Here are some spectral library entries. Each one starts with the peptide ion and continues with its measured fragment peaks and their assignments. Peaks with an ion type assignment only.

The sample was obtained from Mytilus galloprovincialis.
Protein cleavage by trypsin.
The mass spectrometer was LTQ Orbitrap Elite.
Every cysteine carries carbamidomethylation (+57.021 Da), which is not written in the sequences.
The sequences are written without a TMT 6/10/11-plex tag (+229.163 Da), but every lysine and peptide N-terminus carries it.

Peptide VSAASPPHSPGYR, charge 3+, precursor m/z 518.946
110.07=22[immonium H] 112.09=5[immonium R-17] 136.08=8[immonium Y]
175.12=11[y1] 225.10=5[HS internal] 230.17=26[whole tag]
235.12=18[PH internal] 242.11=5[SPG internal] 301.24=7[a1]
318.15=6[PGY internal] 321.16=3[y2-17] 329.24=12[b1]
332.17=3[PPH internal] 378.18=3[y3-17] 416.27=18[b2]
459.31=7[a3] 475.23=21[y4-17] 487.31=57[b3]
492.26=42[y4] 530.35=6[a4] 558.34=83[b4]
561.28=8[y5-18] 562.26=3[y5-17] 579.29=49[y5]
617.38=25[a5] 627.37=55[b5-18] 645.38=100[b5]
698.34=5[y6-18] 699.32=4[y6-17] 716.35=47[y6]
795.39=5[y7-18] 796.37=4[y7-17] 813.40=86[y7]
910.45=15[y8]
Conf.: 0.99

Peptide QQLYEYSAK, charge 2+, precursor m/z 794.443
136.08=9[immonium Y] 230.17=100[whole tag] 330.23=16[a1]
358.23=29[b1] 376.27=26[y1] 447.31=20[y2]
486.29=56[b2] 534.35=21[y3] 571.38=19[a3]
599.37=45[b3] 697.41=32[y4] 762.44=21[b4]
826.45=31[y5] 891.48=37[b5] 989.51=21[y6]
Conf.: 0.99

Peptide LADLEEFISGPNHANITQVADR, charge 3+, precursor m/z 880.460
102.05=12[immonium E] 110.07=32[immonium H] 120.08=21[immonium F]
175.12=20[y1] 230.17=10[whole tag] 343.26=6[b1]
420.20=6[PNHA internal] 529.32=16[b3] 642.40=11[b4]
689.36=11[y6] 743.45=17[a5] 771.45=38[b5]
802.45=16[y7] 872.49=17[a6] 900.49=100[b6]
916.49=41[y8] 970.50=9[y9-17] 987.53=46[y9]
1019.56=14[a7] 1047.55=54[b7] 1124.57=16[y10]
1160.64=16[b8] 1238.63=13[y11] 1247.68=9[b9]
1335.68=9[y12] 1392.69=12[y13] 1479.72=27[y14]
Conf.: 0.99